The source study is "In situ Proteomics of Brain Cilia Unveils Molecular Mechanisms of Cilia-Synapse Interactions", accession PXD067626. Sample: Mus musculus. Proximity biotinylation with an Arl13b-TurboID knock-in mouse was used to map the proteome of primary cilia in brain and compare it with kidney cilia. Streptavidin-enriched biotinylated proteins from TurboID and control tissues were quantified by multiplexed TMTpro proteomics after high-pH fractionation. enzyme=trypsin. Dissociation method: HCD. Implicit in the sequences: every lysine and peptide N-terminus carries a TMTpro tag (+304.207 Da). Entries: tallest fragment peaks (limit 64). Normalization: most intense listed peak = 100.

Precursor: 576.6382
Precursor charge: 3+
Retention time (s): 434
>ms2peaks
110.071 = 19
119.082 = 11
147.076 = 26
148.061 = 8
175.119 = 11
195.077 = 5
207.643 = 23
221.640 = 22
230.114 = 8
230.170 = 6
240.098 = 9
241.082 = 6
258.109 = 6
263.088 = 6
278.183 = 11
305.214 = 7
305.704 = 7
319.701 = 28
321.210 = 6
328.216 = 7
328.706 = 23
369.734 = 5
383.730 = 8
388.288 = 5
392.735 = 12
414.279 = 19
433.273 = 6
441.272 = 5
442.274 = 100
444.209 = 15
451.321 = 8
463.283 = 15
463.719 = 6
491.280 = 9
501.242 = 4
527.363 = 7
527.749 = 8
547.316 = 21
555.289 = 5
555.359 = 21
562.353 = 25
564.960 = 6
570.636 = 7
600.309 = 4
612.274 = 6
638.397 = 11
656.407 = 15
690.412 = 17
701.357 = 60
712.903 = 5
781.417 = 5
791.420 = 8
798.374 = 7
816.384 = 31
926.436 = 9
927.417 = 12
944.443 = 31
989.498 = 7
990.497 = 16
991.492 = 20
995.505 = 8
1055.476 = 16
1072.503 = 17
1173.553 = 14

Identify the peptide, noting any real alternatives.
{"HLTQQDTRPAEQ": 0.99}

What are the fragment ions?
y1+ +Q 147.076
y4+ +PAE 444.209
y5+ +R 600.309
y6+ +T 701.357
y7+ +D 816.384
y8+ +Q 944.443
y9+ +Q 1072.503
y10+ +T 1173.553
b1+ +H 442.274
b1++ 221.640
b2+ +L 555.359
b2++ 278.183
b3+ +T 656.407
b3++ 328.706
b4++ +Q 392.735
b11++ 791.420
y2-H2O+ 258.109
y7-H2O+ 798.374
y8-H2O+ 926.436
y8-NH3+ 927.417
y8-H2O++ 463.719
y9-NH3+ 1055.476
y9-H2O++ 527.749
b3-H2O+ 638.397
b3-H2O++ 319.701
b4-H2O++ 383.730
a1+ 414.279
a2+ 527.363
precursor-H2O+++ 570.636
TQ internal 230.114
QDTR internal 501.242
imm(H) 110.071
intact tag 305.214